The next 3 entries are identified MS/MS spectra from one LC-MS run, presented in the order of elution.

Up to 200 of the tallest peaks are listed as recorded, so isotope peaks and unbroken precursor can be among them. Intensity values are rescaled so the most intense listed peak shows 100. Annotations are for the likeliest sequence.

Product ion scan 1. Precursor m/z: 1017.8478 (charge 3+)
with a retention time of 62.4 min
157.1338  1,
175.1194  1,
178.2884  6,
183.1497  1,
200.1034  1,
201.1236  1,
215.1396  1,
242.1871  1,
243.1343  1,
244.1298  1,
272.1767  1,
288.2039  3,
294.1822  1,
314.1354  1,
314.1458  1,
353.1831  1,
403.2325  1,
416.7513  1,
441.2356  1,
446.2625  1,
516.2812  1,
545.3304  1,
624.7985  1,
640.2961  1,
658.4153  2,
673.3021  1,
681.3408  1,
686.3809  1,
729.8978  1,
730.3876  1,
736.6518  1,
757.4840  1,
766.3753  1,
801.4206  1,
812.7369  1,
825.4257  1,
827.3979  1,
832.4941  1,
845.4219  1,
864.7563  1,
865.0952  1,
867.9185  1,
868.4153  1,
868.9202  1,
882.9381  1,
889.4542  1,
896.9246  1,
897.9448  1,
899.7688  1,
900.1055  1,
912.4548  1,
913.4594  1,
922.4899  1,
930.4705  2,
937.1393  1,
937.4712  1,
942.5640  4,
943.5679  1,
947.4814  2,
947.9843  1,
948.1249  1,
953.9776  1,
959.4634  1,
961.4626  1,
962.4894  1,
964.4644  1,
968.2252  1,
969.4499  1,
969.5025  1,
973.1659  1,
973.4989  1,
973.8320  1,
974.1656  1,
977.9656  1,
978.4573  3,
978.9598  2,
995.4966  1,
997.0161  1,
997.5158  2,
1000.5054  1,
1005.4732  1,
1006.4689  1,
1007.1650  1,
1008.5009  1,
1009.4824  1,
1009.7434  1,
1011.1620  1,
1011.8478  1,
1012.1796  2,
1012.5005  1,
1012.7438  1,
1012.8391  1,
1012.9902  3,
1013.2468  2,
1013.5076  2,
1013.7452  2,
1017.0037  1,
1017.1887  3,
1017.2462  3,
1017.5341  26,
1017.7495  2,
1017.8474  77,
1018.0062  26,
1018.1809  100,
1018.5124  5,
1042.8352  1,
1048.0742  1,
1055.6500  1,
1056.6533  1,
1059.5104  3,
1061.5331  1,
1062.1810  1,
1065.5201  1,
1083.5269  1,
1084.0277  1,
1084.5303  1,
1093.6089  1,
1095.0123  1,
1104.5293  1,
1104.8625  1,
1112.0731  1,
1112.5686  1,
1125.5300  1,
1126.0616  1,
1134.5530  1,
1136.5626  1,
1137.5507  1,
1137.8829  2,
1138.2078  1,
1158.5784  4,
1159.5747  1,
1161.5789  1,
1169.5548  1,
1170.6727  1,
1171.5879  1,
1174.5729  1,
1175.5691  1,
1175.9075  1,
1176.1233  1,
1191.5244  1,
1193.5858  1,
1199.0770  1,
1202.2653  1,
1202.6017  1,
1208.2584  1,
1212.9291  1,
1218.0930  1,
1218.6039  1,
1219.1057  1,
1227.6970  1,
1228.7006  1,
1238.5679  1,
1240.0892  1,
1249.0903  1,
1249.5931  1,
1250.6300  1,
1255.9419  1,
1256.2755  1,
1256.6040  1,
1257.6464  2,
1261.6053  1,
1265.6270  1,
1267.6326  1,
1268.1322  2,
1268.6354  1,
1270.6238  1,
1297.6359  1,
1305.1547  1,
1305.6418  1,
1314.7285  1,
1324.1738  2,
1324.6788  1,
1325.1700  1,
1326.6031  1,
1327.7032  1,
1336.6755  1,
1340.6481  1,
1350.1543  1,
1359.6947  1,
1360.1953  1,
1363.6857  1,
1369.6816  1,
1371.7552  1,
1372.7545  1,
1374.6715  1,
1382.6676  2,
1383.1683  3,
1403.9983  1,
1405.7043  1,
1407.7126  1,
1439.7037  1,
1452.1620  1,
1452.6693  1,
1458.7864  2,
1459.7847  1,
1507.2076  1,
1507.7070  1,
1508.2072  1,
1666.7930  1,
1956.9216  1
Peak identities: 175.12 y(1), 215.14 a(2), 243.13 b(2), 288.20 y(2), 403.23 y(3), 730.39 y(6), 801.42 y(7), 897.94 b(15)(2+), 912.45 y(8)-H2O, 913.46 y(23)(3+), 930.47 y(8), 937.14 y(24)(3+), 937.47 y(24)(3+) isotope, 947.48 b(16)(2+), 947.98 b(16)(2+) isotope, 997.02 b(17)(2+), 997.52 b(17)(2+) isotope, 1011.85 precursor-H2O(3+), 1012.18 precursor-NH3(3+), 1017.85 precursor(3+), 1018.18 precursor(3+) isotope, 1018.51 precursor(3+) 2nd isotope, 1059.51 y(9), 1061.53 b(18)(2+), 1112.07 y(19)(2+), 1112.57 y(19)(2+) isotope, 1126.06 b(19)(2+), 1158.58 y(10), 1159.57 y(10) isotope, 1161.58 b(20)(2+), 1176.12 y(20)(2+), 1238.57 b(10), 1257.65 y(11), 1305.15 y(22)(2+), 1369.68 y(23)(2+), 1382.67 b(24)(2+), 1383.17 b(24)(2+) isotope, 1666.79 b(14)
Peptide matches:
#1 IEAEEEKFDFSILDKVVEEANNVDIR - almost certain
Theoretical neutral mass: 3050.5084 Da; Cleavages seen: 16 of 25; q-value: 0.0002; From protein: tRNA sulfurtransferase (thiI, Q8XE74); Location: 360-385; Taxon: Escherichia coli

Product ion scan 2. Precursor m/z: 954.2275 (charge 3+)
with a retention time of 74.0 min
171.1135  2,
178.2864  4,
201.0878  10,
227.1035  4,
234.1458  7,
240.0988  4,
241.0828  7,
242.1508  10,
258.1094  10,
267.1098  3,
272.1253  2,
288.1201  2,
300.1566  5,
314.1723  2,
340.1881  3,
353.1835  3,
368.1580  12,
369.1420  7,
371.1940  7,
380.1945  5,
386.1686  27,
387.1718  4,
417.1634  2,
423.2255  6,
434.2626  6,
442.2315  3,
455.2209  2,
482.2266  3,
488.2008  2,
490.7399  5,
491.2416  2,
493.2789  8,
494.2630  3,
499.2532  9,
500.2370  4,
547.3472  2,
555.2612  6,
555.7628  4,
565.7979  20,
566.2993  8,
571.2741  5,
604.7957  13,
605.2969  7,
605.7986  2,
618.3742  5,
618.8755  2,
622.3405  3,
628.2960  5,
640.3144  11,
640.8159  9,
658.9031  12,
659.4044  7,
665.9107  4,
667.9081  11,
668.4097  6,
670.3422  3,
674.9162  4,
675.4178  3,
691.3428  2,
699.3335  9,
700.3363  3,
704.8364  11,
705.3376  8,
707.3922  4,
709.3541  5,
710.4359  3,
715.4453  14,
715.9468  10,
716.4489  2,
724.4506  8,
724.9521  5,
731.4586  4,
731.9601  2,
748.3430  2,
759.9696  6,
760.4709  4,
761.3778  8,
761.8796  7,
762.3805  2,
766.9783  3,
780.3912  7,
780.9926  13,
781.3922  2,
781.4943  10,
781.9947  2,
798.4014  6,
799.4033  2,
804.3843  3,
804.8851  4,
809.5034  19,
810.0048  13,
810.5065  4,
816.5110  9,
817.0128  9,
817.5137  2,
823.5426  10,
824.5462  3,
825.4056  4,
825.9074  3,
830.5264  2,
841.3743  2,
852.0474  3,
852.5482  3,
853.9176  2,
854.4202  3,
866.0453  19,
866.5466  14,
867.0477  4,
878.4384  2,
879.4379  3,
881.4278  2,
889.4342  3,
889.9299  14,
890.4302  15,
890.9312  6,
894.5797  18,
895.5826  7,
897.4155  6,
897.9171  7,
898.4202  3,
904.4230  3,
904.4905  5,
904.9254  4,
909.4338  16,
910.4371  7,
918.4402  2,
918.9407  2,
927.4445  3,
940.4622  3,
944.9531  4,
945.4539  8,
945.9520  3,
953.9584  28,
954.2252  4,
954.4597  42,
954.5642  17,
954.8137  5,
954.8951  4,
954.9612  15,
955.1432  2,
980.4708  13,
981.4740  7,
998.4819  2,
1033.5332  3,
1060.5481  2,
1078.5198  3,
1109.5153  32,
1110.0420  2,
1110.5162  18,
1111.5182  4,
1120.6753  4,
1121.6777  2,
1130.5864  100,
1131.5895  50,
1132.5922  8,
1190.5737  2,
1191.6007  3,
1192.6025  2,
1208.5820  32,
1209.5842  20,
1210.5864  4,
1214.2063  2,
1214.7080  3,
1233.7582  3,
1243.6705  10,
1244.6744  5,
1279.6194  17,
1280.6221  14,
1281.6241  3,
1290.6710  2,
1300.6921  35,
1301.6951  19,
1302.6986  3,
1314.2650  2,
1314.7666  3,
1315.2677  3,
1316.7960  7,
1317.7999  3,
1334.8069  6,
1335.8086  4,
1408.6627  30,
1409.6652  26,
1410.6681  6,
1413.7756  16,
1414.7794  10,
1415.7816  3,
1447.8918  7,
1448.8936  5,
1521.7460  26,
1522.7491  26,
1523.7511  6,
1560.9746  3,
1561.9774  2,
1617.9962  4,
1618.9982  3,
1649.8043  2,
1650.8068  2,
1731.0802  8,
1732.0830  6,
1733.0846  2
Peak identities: 171.11 int. VA, 227.10 int. PE, 234.15 y(2), 340.19 int. PEL, 434.26 y(4), 547.35 y(5), 565.80 y(10)(2+), 566.30 y(10)(2+) isotope, 622.34 y(11)(2+), 658.90 b(12)-H2O(2+), 659.40 b(12)-H2O(2+) isotope, 667.91 b(12)(2+), 668.41 b(12)(2+) isotope, 707.39 y(13)(2+), 715.45 b(13)-H2O(2+), 715.95 b(13)-H2O(2+) isotope, 716.45 b(13)-H2O(2+) 2nd isotope, 724.45 b(13)(2+), 724.95 b(13)(2+) isotope, 780.99 b(14)(2+), 781.49 b(14)(2+) isotope, 781.99 b(14)(2+) 2nd isotope, 809.50 b(15)(2+), 810.00 b(15)(2+) isotope, 810.51 b(15)(2+) 2nd isotope, 823.54 b(7), 824.55 b(7) isotope, 866.05 b(16)(2+), 866.55 b(16)(2+) isotope, 867.05 b(16)(2+) 2nd isotope, 894.58 b(8), 895.58 b(8) isotope, 904.49 y(8), 954.23 precursor(3+), 1033.53 y(9), 1120.68 b(10), 1121.68 b(10) isotope, 1130.59 y(10), 1131.59 y(10) isotope, 1132.59 y(10) 2nd isotope, 1214.21 b(22)(2+), 1214.71 b(22)(2+) isotope, 1233.76 b(11), 1243.67 y(11), 1244.67 y(11) isotope, 1300.69 y(12), 1301.70 y(12) isotope, 1302.70 y(12) 2nd isotope, 1314.27 b(24)(2+), 1314.77 b(24)(2+) isotope, 1315.27 b(24)(2+) 2nd isotope, 1316.80 b(12)-H2O, 1317.80 b(12)-H2O isotope, 1334.81 b(12), 1335.81 b(12) isotope, 1413.78 y(13), 1414.78 y(13) isotope, 1415.78 y(13) 2nd isotope, 1447.89 b(13), 1448.89 b(13) isotope, 1560.97 b(14), 1561.98 b(14) isotope, 1618.00 b(15), 1619.00 b(15) isotope, 1731.08 b(16), 1732.08 b(16) isotope, 1733.08 b(16) 2nd isotope
Peptide matches:
#1 IRELLVVAPELTIIGLPEGNWITVSK - almost certain
Theoretical neutral mass: 2859.6474 Da; Cleavages seen: 14 of 25; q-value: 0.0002; From protein: Peptidase E (pepE, P0A7C7); Location: 175-200; Taxon: Escherichia coli

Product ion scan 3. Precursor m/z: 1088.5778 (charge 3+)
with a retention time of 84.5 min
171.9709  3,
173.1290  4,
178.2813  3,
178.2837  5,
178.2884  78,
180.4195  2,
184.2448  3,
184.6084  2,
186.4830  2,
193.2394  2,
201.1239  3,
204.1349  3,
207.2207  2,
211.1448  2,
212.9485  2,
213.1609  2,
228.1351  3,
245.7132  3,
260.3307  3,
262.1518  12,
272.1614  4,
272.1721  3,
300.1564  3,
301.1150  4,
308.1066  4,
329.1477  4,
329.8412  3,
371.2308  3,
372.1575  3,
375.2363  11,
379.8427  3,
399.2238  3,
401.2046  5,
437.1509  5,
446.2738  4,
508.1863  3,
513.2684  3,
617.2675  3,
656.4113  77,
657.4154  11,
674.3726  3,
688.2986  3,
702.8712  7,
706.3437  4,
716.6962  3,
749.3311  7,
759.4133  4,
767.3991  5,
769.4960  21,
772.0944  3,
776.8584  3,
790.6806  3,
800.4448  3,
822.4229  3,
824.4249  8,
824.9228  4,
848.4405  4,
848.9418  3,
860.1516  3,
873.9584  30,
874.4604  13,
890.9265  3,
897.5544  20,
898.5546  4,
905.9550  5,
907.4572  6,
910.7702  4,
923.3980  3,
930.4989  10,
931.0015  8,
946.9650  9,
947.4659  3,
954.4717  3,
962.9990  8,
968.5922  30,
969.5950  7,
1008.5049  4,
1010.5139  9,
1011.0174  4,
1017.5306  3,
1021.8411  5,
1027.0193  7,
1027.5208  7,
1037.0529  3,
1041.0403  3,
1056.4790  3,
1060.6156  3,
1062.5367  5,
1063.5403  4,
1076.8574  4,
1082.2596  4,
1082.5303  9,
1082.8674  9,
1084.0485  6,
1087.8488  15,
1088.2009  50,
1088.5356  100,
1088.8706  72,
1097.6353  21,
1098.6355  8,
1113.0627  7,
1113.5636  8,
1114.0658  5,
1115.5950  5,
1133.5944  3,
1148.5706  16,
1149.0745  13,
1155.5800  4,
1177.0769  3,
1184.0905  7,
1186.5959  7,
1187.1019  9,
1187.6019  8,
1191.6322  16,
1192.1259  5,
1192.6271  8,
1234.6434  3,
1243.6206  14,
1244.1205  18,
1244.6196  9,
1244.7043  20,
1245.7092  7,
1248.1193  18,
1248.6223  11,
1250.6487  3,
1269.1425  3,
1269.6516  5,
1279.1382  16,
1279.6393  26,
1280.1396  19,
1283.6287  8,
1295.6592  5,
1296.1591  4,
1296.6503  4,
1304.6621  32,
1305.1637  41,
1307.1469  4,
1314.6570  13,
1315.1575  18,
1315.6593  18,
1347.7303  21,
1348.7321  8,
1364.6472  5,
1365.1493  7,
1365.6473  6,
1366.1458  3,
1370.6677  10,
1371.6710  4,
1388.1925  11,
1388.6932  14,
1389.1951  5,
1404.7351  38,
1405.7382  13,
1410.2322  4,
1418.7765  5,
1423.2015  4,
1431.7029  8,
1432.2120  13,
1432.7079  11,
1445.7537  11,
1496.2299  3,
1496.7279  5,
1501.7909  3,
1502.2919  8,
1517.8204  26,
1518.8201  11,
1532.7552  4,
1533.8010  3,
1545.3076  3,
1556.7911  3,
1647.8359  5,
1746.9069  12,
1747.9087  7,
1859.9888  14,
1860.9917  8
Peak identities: 173.13 int. LS-CO, 201.12 int. LS, 211.14 int. IP, 213.16 int. VI, 228.14 int. VQ, 262.15 y(2), 272.16 a(3), 300.16 b(3), 301.12 int. ADN, 308.11 int. C(+57.02)F, 329.15 int. DNV, 371.23 a(4), 375.24 y(3), 399.22 b(4), 437.15 int. C(+57.02)FE, 446.27 y(4), 508.19 int. C(+57.02)FEA, 656.41 y(6), 657.42 y(6) isotope, 674.37 b(13)(2+), 702.87 y(12)(2+), 759.41 y(13)(2+), 767.40 b(15)(2+), 769.50 y(7), 824.42 b(16)(2+), 824.92 b(16)(2+) isotope, 873.96 b(17)(2+), 874.46 b(17)(2+) isotope, 897.55 y(8), 898.55 y(8) isotope, 930.50 b(18)(2+), 931.00 b(18)(2+) isotope, 968.59 y(9), 969.60 y(9) isotope, 1010.51 b(19)(2+), 1011.02 b(19)(2+) isotope, 1037.05 y(19)(2+), 1084.05 b(20)(2+), 1097.64 y(10), 1098.64 y(10) isotope, 1148.57 b(21)(2+), 1149.07 b(21)(2+) isotope, 1184.09 b(22)(2+), 1191.63 b(11), 1192.63 b(11) isotope, 1244.70 y(11), 1245.71 y(11) isotope, 1248.12 b(23)(2+), 1248.62 b(23)(2+) isotope, 1295.66 b(24)-H2O(2+), 1296.16 b(24)-H2O(2+) isotope, 1296.65 b(24)-H2O(2+) 2nd isotope, 1304.66 b(24)(2+), 1305.16 b(24)(2+) isotope, 1347.73 b(13), 1348.73 b(13) isotope, 1404.74 y(12), 1405.74 y(12) isotope, 1418.78 b(14), 1501.79 b(28)(2+), 1502.29 b(28)(2+) isotope, 1517.82 y(13), 1518.82 y(13) isotope, 1533.80 b(15), 1545.31 b(29)(2+), 1647.84 b(16), 1746.91 b(17), 1747.91 b(17) isotope, 1859.99 b(18), 1860.99 b(18) isotope
Peptide matches:
#1 LADVQTLLHEAGVADNVIC(+57.02)FEAQIPLALSR - almost certain
Theoretical neutral mass: 3262.7020 Da; Cleavages seen: 19 of 29; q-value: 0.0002; From protein: Transcriptional repressor PaaX (paaX, P76086); Location: 150-179; Taxon: Escherichia coli

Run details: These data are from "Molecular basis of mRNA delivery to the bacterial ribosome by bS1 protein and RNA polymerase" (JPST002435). Organism: Escherichia coli. The study examines how the 30S ribosomal subunit is recruited to mRNAs by ribosomal protein bS1 and RNA polymerase, combining cryo-EM, single-molecule fluorescence and whole-cell cross-linking mass spectrometry. These runs are peptide size-exclusion fractions of one cross-linked E. coli sample enriched by RNA polymerase (RpoB) pull-down, each injected once or twice. Recorded for this sample: fraction: peptide SEC fraction 6. Cleavage enzyme: trypsin. Which instrument and fragmentation? Orbitrap Fusion Lumos and HCD.